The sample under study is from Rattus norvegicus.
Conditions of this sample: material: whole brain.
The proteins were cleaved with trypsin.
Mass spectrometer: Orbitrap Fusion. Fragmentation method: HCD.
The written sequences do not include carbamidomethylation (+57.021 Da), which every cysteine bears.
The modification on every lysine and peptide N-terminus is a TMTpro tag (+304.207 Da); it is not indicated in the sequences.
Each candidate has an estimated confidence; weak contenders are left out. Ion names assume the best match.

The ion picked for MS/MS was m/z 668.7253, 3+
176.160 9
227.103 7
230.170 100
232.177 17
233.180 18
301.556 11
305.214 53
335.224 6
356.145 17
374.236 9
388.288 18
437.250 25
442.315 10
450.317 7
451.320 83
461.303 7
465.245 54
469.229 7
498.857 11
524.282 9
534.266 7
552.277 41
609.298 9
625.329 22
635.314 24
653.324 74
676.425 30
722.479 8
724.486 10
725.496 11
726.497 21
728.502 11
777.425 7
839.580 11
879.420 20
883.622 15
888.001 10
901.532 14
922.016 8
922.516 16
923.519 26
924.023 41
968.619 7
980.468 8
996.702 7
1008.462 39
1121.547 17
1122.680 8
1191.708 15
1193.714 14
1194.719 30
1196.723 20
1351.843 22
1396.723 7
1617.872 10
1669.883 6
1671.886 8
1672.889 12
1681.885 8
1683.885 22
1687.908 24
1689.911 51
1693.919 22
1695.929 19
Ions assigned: y1 +K (451.320); y2 +K (883.622); y2(2+) (442.315); y3 +I (996.702); y3(2+) (498.857); y6 +PEE (1351.843); y6(2+) (676.425); b1 +C (465.245); b2 +S (552.277); b3 +T (653.324); b5 +PE (879.420); b6 +E (1008.462); b7 +I (1121.547); b8(2+) +K (777.425); b2-H2O (534.266); b3-H2O (635.314); a1 (437.250); a2 (524.282); a3 (625.329); a6 (980.468); int PE (227.103); int PEE (356.145); int PEEI (469.229); int PEEIK (901.532); tag ion (305.214)
Candidate: CSTPEEIKK - 99%
Chemical formula: C69[13C]21H153N15[15N]6O26S
Monoisotopic mass: 2003.1543 Da
Precursor error: -0.1 ppm
Explained intensity: 48%
Cleavages seen: 7 of 8
Order not shown by the fragments: P4-E5